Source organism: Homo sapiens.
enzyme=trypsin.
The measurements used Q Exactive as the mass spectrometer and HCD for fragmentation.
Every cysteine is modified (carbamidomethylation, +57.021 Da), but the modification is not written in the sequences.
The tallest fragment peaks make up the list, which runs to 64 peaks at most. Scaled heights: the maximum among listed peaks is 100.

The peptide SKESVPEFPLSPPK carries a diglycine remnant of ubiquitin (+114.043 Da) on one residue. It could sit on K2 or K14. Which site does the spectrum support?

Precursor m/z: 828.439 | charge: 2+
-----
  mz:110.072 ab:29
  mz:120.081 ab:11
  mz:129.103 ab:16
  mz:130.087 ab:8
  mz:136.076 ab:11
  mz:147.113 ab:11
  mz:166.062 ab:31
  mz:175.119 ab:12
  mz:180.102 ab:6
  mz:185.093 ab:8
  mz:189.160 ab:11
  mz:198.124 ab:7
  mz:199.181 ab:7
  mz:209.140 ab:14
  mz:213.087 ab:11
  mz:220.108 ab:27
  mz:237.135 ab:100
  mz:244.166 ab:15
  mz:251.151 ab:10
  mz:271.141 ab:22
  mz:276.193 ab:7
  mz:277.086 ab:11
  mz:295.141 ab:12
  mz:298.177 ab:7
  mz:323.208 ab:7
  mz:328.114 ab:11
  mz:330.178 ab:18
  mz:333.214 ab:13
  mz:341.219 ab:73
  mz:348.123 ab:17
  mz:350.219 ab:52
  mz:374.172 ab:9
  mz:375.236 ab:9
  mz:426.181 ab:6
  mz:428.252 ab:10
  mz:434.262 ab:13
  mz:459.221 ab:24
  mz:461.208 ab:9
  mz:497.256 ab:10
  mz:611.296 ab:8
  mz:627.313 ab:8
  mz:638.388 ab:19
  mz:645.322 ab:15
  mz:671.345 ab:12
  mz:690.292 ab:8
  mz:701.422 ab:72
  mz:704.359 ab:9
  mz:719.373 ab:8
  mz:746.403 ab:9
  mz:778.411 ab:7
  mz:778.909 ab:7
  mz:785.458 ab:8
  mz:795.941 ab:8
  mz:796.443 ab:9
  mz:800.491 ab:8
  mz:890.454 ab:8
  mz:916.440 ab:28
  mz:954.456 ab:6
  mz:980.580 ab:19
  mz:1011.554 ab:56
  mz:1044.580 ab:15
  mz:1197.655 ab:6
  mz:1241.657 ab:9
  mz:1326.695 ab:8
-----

Ion(s) y3 at 341.219, b3 at 459.221 and y9 at 1011.554: match for K2, no match for K14. The modification is placed on K2, which gives SK(gg)ESVPEFPLSPPK.

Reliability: 99%
Assigned peaks: 120.081 = Imm-F, 129.103 = y1-H2O, 130.087 = y1-NH3, 147.113 = y1, 244.166 = y2, 298.177 = internal PLS, 323.208 = y3-H2O, 330.178 = b2, 341.219 = y3, 374.172 = internal PEF, 428.252 = y4, 459.221 = b3, 627.313 = b5-H2O, 638.388 = y6, 645.322 = b5, 671.345 = internal PEFPLS, 785.458 = y7, 1011.554 = y9, 1197.655 = y11, 1326.695 = y12